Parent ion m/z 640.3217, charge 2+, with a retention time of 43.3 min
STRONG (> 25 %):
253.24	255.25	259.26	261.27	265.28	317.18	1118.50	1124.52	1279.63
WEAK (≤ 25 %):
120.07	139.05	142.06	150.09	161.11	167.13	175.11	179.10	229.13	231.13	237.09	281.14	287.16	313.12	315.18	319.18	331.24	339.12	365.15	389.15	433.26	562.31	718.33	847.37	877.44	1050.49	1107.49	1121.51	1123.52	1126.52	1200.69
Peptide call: [+304.2071]-QEWENNR
Confidence in the match: 90%
Other possibilities: none in contention
Molecular formula: C48[13C]7H83N15[15N]2O18 | Monoisotopic mass: 1278.6278 Da | Explained intensity: 12% | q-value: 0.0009 | Order not fixed by the main ion series: W3-E4, N5-R7
Peak labels: 718.33 y5; 847.37 y6; 562.31 b2; 877.44 b4; 1279.63 p

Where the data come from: Organism(s): Cricetulus griseus. Experimental condition: run type: fraction series; strain: CHO-K1 GS; material: cells; extract: tryptic peptides, high pH reversed-phase fraction; fraction: fraction 1. Proteolysis: trypsin. The measurements were made on timsTOF Pro.